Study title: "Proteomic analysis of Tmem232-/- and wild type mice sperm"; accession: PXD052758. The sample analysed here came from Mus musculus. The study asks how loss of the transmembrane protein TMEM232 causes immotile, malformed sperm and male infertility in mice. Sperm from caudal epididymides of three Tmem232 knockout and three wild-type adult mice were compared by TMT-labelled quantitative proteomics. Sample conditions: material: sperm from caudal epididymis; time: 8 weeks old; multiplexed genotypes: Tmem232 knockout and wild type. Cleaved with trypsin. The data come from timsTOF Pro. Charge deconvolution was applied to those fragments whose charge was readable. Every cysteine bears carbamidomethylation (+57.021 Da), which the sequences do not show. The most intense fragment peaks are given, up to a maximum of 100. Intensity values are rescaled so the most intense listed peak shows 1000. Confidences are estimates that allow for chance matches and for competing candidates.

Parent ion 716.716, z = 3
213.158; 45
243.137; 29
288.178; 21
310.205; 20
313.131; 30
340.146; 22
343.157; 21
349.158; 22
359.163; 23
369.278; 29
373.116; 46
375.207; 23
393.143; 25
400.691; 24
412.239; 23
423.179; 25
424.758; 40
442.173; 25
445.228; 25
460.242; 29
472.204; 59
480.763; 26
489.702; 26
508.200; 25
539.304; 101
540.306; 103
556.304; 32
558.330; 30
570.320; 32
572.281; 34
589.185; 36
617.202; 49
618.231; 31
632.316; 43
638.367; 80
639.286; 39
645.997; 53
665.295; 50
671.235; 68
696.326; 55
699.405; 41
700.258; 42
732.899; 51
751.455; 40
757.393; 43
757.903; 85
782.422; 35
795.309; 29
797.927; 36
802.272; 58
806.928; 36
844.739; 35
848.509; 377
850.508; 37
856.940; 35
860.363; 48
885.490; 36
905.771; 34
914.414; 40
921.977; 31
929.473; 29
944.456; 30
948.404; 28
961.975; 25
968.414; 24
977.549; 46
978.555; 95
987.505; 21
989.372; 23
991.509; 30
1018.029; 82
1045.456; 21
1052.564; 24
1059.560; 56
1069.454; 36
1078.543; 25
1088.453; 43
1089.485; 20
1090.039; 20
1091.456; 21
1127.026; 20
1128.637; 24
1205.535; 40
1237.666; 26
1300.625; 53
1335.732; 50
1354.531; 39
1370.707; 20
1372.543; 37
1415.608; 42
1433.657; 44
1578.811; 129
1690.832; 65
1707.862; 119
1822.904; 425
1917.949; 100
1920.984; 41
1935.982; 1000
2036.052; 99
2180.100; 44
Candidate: LVLDENEETKEPLVQVHR - 99%
PTMs: none
Molecular formula: C93H154N26O32
Share of listed intensity explained: 52%
Backbone bonds with an ion: 13 of 17
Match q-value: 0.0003
From protein: Transcriptional regulator ATRX (Atrx, Q61687)
Residues: 1522-1539
Taxon: Mus musculus
Neutral mass: 2147.126 Da
Identified fragments: 213.158 b2, 424.758 y7^2+, 472.204 internal-LDEN, 480.763 y8-NH3^2+, 539.304 y4, 570.320 b5, 638.367 y5, 645.997 y16^3+, 732.899 y12^2+, 751.455 y6, 848.509 y7, 977.549 y8, 987.505 b17^2+, 1018.029 y17^2+, 1300.625 b11, 1335.732 y11, 1578.811 y13, 1690.832 y14-NH3, 1707.862 y14, 1822.904 y15, 1917.949 y16-H2O, 1935.982 y16